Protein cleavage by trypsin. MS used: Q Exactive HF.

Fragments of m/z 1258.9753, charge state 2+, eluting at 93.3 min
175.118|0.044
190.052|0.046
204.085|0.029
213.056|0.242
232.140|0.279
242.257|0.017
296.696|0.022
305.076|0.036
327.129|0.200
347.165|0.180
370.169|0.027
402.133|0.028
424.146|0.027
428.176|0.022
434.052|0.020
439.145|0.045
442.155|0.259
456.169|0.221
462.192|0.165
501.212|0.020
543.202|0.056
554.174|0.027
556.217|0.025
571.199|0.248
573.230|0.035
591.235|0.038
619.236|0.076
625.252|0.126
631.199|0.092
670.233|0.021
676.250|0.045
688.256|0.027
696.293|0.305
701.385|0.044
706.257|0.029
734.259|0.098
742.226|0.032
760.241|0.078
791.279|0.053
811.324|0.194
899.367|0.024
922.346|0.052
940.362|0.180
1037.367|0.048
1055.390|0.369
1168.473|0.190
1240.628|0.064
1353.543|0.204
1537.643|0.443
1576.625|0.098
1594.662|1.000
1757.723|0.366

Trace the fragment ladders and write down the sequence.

Given a precursor m/z of 1258.9753 and a charge of 2+, the neutral mass equals 2515.936 Da.

y series, read from the C-terminus, beginning at water plus a proton (19.018):
y1 175.118: +156.100 = R
y2 232.140: +57.022 = G
y3 347.165: +115.025 = D
y4 462.192: +115.027 = D
y5 625.252: +163.060 = Y
y6 696.293: +71.041 = A
y7 811.324: +115.031 = D
y8 940.362: +129.038 = E
y9 1055.390: +115.028 = D
y10 1168.473: +113.083 = L/I
y12 1353.543: +185.070 = a gap that fits A + N, or G + Q (order open)
y14 1537.643: +184.100 = a gap that fits P + S (order open)
y15 1594.662: +57.019 = G
y16 1757.723: +163.061 = Y
End of the y ladder to MH+: 759.22 = unidentified residues

b ladder, starting at 1.007 for a proton, read from the N-terminus:
b1 190.052: +189.045 = M(+15.99) with the terminal +42.01
b2 305.076: +115.024 = D
b3 402.133: +97.057 = P
b5 631.199: +229.066 = a gap that fits D + N (order open)
b6 760.241: +129.042 = E

These singly charged ions give only part of the sequence: (+42.01)-M(+15.99)DP(229.066 Da)EYG(184.100 Da)(185.070 Da)LDEDAYDDGR. L is written for L/I.

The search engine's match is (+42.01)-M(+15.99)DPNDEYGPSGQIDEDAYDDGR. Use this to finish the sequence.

Gap 229.066 -> ND (229.070)
Gap 184.100 -> PS (184.085)
Gap 185.070 -> GQ (185.080)
Whole peptide: calculated 2515.956 Da, measured 2515.936.

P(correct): 90%
Fragment assignments: 175.118 [y1]; 232.140 [y2]; 347.165 [y3]; 462.192 [y4]; 625.252 [y5]; 696.293 [y6]; 811.324 [y7]; 940.362 [y8]; 1055.390 [y9]; 1168.473 [y10]; 1353.543 [y12]; 1537.643 [y14]; 1594.662 [y15]; 1757.723 [y16]; 190.052 [b1]; 305.076 [b2]; 402.133 [b3]; 631.199 [b5]; 760.241 [b6]; 922.346 [y8-18]; 1037.367 [y9-18]; 1576.625 [y15-18]; 742.226 [b6-18]; 327.129 [internal DPN]; 370.169 [internal PSGQ]; 442.155 [internal DPND]; 456.169 [internal PNDE]; 619.236 [internal PNDEY]